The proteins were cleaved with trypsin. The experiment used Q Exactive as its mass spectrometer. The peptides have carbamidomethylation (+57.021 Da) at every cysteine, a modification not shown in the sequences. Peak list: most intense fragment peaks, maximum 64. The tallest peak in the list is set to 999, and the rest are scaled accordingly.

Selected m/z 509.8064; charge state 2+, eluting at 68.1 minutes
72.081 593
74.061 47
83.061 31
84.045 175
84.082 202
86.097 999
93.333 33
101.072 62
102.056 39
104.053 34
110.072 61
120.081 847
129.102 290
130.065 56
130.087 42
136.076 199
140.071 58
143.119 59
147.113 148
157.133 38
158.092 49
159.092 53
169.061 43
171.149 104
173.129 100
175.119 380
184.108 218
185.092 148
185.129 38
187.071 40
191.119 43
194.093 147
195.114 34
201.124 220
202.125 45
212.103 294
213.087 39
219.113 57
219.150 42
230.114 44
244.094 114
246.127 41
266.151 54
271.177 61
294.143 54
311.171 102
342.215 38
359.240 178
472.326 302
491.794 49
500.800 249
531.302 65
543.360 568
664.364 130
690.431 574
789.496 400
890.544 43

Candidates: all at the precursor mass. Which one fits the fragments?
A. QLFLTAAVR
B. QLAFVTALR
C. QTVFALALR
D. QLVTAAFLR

C fits best. Match counts for b and y ions: 2 for A, 3 for B, 8 for C and 2 for D.

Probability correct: 99%
Peak annotations:
y1 175.119
y3 359.240
y4 472.326
y5 543.360
y6 690.431
y7 789.496
y8 890.544
b2 230.114
y1-NH3 158.092
y2-NH3 271.177
y3-NH3 342.215
b2-H2O 212.103
b2-NH3 213.087
b3-H2O 311.171
a1 101.072
prec-H2O++ 500.800
internal-AL-CO 157.133
internal-TV-CO 173.129
internal-AL 185.129
internal-FA-CO 191.119
internal-TV 201.124
internal-FA 219.113
imm(V) 72.081
imm(T) 74.061
imm(Q-NH3) 84.045
imm(L/I) 86.097
imm(F) 120.081